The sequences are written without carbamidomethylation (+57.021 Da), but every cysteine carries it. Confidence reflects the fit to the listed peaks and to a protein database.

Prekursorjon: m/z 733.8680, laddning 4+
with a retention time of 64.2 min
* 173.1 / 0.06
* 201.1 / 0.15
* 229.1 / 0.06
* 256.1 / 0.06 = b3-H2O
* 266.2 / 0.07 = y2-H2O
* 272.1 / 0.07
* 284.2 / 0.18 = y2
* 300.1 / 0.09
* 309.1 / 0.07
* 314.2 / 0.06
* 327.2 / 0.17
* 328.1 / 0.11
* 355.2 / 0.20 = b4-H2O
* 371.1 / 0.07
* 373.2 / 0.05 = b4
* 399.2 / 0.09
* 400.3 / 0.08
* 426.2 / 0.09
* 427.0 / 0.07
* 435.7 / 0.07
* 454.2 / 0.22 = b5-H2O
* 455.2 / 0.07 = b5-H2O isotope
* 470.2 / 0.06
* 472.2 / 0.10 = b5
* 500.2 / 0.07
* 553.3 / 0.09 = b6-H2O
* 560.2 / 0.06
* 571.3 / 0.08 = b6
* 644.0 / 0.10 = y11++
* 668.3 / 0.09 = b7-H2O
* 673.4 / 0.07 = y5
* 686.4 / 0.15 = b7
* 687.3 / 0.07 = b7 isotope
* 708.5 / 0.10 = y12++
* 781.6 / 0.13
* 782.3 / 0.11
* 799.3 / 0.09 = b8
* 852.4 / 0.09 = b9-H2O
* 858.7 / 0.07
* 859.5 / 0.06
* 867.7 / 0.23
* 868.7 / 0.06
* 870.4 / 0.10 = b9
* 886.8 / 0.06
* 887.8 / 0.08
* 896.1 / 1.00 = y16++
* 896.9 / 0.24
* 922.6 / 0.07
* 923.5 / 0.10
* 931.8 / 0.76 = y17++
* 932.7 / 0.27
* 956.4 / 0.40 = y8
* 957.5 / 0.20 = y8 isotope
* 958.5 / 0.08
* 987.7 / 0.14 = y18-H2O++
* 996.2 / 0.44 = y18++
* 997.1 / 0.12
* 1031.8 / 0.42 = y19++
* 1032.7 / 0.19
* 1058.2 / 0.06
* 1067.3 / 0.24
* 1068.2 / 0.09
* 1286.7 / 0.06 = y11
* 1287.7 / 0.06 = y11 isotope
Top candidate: EGSVVVDLAAEAGGN[Deamidated]FETTKPGELYIHK
Assignment confidence: 0.75
Alternative assignments: EGSVVVDLAAEAGGNFETTKPGELYIHK as its M+1 isotope - 0.05
Deamidation and a 13C precursor both add about 1 Da.
Measured neutral mass: 2931.443 Da

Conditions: Sample species: Homo sapiens. Sample conditions: material: skeletal muscle biopsy; clinical group: healthy (no neuromuscular disorder); extract: whole tissue protein lysate, tryptic digest. Enzyme: trypsin. Data were collected with HCD fragmentation on Orbitrap Fusion Lumos. Fragments were measured at unit resolution, so match them within 0.5 m/z.